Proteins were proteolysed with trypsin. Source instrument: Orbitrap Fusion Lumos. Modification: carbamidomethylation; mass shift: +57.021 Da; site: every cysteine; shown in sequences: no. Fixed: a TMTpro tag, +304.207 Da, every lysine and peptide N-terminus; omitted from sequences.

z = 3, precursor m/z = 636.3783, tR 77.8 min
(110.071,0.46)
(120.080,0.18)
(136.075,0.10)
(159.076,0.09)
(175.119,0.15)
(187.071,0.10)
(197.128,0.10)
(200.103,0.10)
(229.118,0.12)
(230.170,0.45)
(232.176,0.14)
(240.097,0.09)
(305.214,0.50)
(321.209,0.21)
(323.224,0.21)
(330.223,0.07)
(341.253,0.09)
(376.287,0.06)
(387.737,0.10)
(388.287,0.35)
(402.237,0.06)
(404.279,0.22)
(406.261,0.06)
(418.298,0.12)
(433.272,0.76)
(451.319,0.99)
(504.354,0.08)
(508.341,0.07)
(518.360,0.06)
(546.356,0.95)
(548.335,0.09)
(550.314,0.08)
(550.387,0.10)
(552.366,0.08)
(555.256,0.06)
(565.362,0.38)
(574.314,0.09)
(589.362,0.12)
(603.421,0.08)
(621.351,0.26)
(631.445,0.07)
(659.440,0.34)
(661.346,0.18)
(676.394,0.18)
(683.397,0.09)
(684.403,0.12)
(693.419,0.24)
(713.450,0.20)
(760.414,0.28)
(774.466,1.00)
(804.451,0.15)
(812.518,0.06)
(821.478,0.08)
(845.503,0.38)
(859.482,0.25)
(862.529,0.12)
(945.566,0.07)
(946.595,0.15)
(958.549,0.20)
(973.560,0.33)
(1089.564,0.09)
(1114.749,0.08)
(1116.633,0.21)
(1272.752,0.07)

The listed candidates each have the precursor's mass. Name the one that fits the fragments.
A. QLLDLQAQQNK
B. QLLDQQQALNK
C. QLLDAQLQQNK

It's C: QLLDAQLQQNK. Series b and y, matched ions: 8 for A, 6 for B and 10 for C.

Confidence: high, 99%
Peak annotations: b4 at 774.466, y1 at 451.319, b2 at 546.356, b1 at 433.272, intact tag at 305.214, b5 at 845.503, y2 at 565.362, b3 at 659.440, b6 at 973.560, y3 at 693.419, y7-NH3 at 1116.633, y3-NH3 at 676.394, y4-NH3 at 804.451, internal LD at 229.118, internal DA at 187.071, internal AQ at 200.103, y2-NH3 at 548.335, internal DA-CO at 159.076, y4 at 821.478, a3 at 631.445, a6 at 945.566, a2 at 518.360